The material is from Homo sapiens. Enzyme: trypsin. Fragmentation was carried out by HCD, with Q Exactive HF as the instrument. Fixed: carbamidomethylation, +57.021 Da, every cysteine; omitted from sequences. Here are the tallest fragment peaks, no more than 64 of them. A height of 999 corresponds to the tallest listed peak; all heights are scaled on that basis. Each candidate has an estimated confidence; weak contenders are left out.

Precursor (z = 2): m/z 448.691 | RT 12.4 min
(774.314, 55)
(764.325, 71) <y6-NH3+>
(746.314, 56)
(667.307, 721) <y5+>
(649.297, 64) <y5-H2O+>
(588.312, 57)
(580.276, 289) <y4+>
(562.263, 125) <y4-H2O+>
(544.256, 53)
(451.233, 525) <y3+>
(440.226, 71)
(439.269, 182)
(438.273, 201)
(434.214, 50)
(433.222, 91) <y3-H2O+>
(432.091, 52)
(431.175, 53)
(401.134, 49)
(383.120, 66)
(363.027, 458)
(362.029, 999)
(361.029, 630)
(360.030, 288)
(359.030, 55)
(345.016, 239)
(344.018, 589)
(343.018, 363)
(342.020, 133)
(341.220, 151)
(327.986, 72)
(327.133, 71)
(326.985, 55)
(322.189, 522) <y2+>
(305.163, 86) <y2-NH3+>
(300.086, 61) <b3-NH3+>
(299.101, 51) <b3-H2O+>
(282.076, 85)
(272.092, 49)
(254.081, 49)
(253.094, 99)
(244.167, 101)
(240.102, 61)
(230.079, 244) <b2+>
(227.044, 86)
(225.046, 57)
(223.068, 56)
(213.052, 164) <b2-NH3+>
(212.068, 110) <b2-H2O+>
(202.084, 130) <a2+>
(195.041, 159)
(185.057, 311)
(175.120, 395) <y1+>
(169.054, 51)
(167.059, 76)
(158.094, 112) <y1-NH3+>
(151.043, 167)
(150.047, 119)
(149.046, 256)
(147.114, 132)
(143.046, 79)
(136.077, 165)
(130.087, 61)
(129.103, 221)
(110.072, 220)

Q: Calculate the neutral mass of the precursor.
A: That works out to 895.367 Da: (m/z − 1.00728) × 2.

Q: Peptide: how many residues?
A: Length: 7 residues.

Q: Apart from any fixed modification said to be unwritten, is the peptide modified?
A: No modifications to list.

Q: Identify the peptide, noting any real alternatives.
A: DNSEEFR
Match confidence: secure

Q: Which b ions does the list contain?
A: b2.

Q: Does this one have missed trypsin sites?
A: Count: 0.

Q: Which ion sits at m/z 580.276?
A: m/z 580.276 is identified as y4+, representing the last 4 residues (EEFR), charge 1+.

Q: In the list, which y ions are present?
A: y1, y2, y3, y4 and y5.